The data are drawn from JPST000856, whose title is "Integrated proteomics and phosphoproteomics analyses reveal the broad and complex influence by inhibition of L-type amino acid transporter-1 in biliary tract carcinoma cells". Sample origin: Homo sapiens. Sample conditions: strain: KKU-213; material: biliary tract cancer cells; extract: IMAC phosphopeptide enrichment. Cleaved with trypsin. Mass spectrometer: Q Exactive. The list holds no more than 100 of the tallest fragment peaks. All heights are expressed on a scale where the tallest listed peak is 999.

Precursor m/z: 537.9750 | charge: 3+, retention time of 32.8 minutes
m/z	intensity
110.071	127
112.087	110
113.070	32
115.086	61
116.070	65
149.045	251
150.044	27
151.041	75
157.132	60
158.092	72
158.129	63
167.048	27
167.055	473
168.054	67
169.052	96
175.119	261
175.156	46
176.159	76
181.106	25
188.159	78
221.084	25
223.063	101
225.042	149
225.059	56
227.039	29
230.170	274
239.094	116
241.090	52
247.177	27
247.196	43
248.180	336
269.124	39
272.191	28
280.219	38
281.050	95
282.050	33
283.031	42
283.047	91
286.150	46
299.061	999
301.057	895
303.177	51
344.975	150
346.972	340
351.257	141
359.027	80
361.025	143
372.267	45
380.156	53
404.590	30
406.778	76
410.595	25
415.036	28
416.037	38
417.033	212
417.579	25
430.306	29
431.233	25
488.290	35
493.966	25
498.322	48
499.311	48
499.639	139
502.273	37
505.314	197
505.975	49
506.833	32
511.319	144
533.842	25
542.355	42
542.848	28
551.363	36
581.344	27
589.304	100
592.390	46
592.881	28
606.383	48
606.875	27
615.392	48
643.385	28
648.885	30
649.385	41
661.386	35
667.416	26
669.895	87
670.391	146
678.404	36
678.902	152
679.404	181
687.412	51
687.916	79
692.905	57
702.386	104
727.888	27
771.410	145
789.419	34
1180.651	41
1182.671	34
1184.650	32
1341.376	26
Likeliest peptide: [TMT6plex]-K[TMT6plex]RS[Phospho]ISAQQR [probable, 90%]
PTMs: a TMT 6/10/11-plex tag on the N-terminus, a TMT 6/10/11-plex tag on K1 and phosphorylation on S3 | Calculated monoisotopic mass: 1610.9023 Da | Precursor error: +0.5 ppm | Share of listed intensity explained: 17% | Bond coverage: 7 of 8 | Observed mass: 1610.903 Da | Order not fixed by the main ion series: K1-R2
Assignments:
230.17	cleaved tag
175.12	y1
505.31	precursor-H3PO4+++
771.41	y7-H3PO4
112.09	immonium R-NH3
702.39	y6
589.30	y5
406.78	b3-H3PO4++
158.09	y1-NH3
303.18	y2
606.38	b7-H3PO4++
286.15	y2-NH3
372.27	b2++
542.36	b6-H3PO4++
502.27	y4
506.83	b5-H3PO4++
431.23	y3